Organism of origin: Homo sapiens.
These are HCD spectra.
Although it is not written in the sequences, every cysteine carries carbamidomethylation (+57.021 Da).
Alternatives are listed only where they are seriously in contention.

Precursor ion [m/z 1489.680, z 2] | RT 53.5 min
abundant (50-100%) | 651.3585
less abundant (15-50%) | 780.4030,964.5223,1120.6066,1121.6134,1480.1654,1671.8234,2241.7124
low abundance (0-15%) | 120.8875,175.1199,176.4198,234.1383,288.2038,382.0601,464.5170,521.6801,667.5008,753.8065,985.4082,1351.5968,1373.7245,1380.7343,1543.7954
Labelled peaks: 175.1199 = y(1), 288.2038 = y(2), 651.3585 = y(5), 780.4030 = y(6), 964.5223 = y(8), 1120.6066 = y(10), 1671.8234 = y(14), 1121.6134 = y(10) isotope
Sequence: YCTFQNGLCYEYMQGVALEPEHIR
Posterior probability: 0.90
Mods: only the fixed ones
Chemical formula: C131H192N34O40S3
Matched intensity: 60%
Precursor neutral mass: 2977.345 Da
Residues the ladder does not order: Y1-Y10, E11-Q14, G15-V16, A17-L18, P20-H22